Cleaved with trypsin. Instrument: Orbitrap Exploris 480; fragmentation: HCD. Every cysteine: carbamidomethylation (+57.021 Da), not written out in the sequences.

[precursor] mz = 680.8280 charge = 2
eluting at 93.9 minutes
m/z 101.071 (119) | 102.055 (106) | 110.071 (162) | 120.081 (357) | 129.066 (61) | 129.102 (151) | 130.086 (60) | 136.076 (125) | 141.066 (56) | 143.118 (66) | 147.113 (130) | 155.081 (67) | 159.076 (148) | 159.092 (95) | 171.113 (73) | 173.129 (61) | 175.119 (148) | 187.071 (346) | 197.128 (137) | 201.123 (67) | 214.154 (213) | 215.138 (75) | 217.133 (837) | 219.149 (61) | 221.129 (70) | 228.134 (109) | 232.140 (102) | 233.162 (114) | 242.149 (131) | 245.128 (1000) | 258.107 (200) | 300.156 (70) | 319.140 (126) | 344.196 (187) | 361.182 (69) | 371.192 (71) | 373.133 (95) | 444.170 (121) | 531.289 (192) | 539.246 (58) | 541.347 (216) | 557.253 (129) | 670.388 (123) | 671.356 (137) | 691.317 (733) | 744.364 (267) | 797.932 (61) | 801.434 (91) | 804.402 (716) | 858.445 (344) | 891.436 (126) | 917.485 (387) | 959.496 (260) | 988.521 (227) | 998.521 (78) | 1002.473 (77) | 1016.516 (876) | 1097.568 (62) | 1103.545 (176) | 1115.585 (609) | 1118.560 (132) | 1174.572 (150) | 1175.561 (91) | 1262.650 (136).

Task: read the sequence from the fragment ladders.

The uncharged mass of the precursor at m/z 680.8280 (2+) is 1359.641 Da.

The y series is read from the C-terminus and starts from water plus a proton (19.018):
y1 175.119: +156.101 = R
y2 232.140: +57.021 = G
y3 361.182: +129.042 = E
y5 531.289: +170.107 = tentatively A + V, or G + L/I, order unknown
y6 691.317: +160.028 = C(+57.02)
y7 804.402: +113.085 = L/I
y8 917.485: +113.083 = L/I
y9 988.521: +71.036 = A
y10 1103.545: +115.024 = D
Remaining mass between the last y ion and MH+: 257.10 = tentatively A + W, or E + Q, order unknown

With a proton (1.007) as the starting point, the b ladder from the N-terminus reads:
b? 187.071: +186.064 = tentatively W, or A + D, or E + G, order unknown
b? 258.107: +71.036 = A
b? 373.133: +115.026 = D
b? 444.170: +71.037 = A
b? 557.253: +113.083 = L/I

These steps get as far as [gap 186.064]ADALLC[gap 170.107]EGR, leaving the gaps open. Read L as L or I.

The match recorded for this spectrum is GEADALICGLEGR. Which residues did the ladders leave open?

- GE: calculated 186.064, observed 186.064
- GL: calculated 170.106, observed 170.107
Whole peptide: calculated 1359.645 Da, measured 1359.641.

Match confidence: firm, 99%
Labelled peaks: y1+ at 175.119 | y2+ at 232.140 | y3+ at 361.182 | y5+ at 531.289 | y6+ at 691.317 | y7+ at 804.402 | y8+ at 917.485 | y9+ at 988.521 | y10+ at 1103.545 | b2+ at 187.071 | b3+ at 258.107 | b4+ at 373.133 | b5+ at 444.170 | b6+ at 557.253 | b6-H2O+ at 539.246 | a2+ at 159.076 | internal-DAL at 300.156 | internal-ADAL at 371.192 | immonium E at 102.055